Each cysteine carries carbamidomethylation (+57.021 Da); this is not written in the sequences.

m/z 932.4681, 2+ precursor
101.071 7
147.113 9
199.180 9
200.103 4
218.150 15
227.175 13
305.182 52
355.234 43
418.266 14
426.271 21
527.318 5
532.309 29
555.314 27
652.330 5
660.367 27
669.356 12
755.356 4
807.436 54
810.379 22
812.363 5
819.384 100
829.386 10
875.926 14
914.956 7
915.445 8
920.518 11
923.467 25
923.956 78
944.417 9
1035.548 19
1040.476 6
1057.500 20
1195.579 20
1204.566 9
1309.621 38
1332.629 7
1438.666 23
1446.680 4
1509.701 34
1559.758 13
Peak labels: immonium Q at 101.07, y1 at 147.11, a2 at 199.18, int. QA at 200.10, y2 at 218.15, b2 at 227.18, y3 at 305.18, b3 at 355.23, y4 at 418.27, b4 at 426.27, a5 at 527.32, y5 at 532.31, b5 at 555.31, b6-NH3 at 652.33, y6 at 660.37, b6 at 669.36, y13^2+ at 755.36, y7 at 807.44, y14-H2O^2+ at 810.38, b7-NH3 at 812.36, y14^2+ at 819.38, b7 at 829.39, y15^2+ at 875.93, y8 at 920.52, precursor-H2O^2+ at 923.47, precursor-NH3^2+ at 923.96, b8 at 944.42, y9 at 1035.55, b9-NH3 at 1040.48, b9 at 1057.50, y10 at 1195.58, b10 at 1204.57, y11 at 1309.62, b11 at 1332.63, y12 at 1438.67, b12 at 1446.68, y13 at 1509.70, b13 at 1559.76
Potential peptides:
- LLQAENCDIFQNLSAK (prob. 99%)
PTMs: only the fixed ones; Molecular formula: C80H130N22O27S; Explained intensity: 98%; Backbone bonds with an ion: 15 of 15

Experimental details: Recorded for this sample: run type: standard. Precursor fragmentation: HCD. Sample: chemically synthesised peptides.